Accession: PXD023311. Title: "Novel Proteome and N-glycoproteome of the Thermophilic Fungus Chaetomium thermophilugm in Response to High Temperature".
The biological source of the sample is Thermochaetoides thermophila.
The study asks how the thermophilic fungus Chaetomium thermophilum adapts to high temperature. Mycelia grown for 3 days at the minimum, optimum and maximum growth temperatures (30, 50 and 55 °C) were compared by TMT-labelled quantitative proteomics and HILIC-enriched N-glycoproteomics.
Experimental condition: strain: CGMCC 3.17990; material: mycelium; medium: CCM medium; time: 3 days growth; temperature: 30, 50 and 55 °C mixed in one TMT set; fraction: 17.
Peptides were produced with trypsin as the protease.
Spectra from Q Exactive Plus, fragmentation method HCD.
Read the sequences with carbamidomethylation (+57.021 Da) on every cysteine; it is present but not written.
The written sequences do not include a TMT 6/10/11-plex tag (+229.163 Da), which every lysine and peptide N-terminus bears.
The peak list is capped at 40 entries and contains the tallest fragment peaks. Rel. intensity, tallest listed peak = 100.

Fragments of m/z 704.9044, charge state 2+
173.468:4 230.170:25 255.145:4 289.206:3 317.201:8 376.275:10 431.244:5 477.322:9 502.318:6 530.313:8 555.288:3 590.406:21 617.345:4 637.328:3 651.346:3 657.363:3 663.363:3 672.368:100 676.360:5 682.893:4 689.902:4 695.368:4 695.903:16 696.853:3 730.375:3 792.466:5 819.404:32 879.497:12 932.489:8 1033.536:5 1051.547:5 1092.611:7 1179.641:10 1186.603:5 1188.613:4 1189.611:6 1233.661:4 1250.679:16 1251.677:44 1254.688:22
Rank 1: SGGVSSDITK
Confidence in the match: very high
Theoretical neutral mass: 1407.7975 Da
Protein: T-complex protein 1 subunit delta (CTHT_0054460, G0SBR0)
Protein's organism: Chaetomium thermophilum
Neutral mass: 1407.794 Da
Order not fixed by the main ion series: S6-D7
Fragment matches:
376.275,y1
477.322,y2
590.406,y3
792.466,y5
879.497,y6
1092.611,y9
317.201,b1
431.244,b3
530.313,b4
617.345,b5
819.404,b7
932.489,b8
1033.536,b9
289.206,a1
502.318,a4
695.903,prec-H2O^2
230.170,whole tag